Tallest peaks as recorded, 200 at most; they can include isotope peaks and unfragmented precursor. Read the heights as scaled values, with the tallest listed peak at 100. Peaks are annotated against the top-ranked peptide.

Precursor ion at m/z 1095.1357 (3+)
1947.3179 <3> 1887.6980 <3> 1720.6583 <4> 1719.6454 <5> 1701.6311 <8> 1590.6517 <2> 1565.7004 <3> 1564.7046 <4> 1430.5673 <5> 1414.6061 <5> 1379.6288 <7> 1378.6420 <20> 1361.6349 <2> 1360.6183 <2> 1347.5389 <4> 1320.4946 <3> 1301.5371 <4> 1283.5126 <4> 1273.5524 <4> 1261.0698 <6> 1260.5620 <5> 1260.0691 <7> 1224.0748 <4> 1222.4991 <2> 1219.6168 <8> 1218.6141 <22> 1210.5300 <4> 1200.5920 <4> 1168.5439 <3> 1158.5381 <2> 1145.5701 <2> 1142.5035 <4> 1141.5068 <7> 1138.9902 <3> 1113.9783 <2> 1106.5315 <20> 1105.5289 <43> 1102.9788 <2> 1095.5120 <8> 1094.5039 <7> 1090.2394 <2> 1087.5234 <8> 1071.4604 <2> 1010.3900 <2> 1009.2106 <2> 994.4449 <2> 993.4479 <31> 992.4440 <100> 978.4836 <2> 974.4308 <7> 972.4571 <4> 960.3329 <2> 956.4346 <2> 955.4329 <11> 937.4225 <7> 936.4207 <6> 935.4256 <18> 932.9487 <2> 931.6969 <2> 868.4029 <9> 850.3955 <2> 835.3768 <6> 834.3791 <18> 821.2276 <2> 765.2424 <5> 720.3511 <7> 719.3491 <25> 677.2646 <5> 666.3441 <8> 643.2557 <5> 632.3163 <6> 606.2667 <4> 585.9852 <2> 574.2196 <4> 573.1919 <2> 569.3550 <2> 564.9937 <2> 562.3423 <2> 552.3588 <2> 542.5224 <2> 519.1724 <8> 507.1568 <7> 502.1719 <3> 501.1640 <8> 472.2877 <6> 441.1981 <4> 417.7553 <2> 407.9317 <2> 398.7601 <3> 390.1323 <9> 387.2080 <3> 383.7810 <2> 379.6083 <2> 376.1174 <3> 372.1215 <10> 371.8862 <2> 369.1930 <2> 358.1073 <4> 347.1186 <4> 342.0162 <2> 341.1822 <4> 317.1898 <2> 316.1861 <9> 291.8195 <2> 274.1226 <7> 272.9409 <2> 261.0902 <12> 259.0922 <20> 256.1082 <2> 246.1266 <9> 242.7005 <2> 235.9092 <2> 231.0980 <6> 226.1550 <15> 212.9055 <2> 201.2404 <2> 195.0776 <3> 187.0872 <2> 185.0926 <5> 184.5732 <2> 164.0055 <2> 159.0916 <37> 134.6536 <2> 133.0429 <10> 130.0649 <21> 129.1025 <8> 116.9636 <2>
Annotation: Imm-C(cam) (133.0429), Imm-W (159.0916), PS internal (185.0926), PK internal (226.1550), a2 (231.0980), C[+57.0215]L-CO internal (246.1266), b2 (259.0922), EM internal (261.0902), C[+57.0215]L internal (274.1226), y3 (316.1861), y3+i (317.1898), DPK internal (341.1822), WC[+57.0215] internal (347.1186), EMD-H2O internal (358.1073), b3-H2O (372.1215), EMD internal (376.1174), C[+57.0215]LL internal (387.2080), b3 (390.1323), PDLD internal (441.1981), y4 (472.2877), b4-H2O (501.1640), b4-H2O+i (502.1719), MEMD internal (507.1568), b4 (519.1724), y5 (632.3163), PDLDSD internal (643.2557), PKPDLD internal (666.3441), y6 (719.3491), y6+i (720.3511), b6 (765.2424), y7 (834.3791), y7+i (835.3768), y8 (935.4256), y8+i (936.4207), y8+2i (937.4225), y9-H2O (974.4308), y9 (992.4440), y9+i (993.4479), y9+2i (994.4449), y10-H2O (1087.5234), y10 (1105.5289), y10+i (1106.5315), y20-NH3²⁺ (1138.9902), y11-H2O (1200.5920), y11 (1218.6141), y11+i (1219.6168), y22²⁺ (1260.0691), y22²⁺+i (1260.5620), y22²⁺+2i (1261.0698), y12 (1378.6420), b12 (1430.5673)
Candidates, best first:
  EEMEMDPKPDLDSDSWC[+57.0215]LLGTDSC[+57.0215]RPSL (firm, 99%)
Mods: carbamidomethylation on C17 and carbamidomethylation on C24; Calculated mass: 3282.3825 Da; Mass error: +0.8 ppm; Share of listed intensity explained: 69%; From protein: Serine/threonine-protein kinase Nek9 (NEK9, Q8TD19); Position in protein: 952-979; Organism: Homo sapiens; Stretches of unproven order: M5-D6, P7-D12, S13-W16, P26-L28

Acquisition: Sample origin: Homo sapiens. Recorded for this sample: clinical group: histologically normal; time: adult; material: urinary bladder; extract: basic reversed-phase peptide fractionation; method: basic reversed-phase fractionation, LTQ Orbitrap Elite; fraction: 07. The data were collected using HCD fragmentation.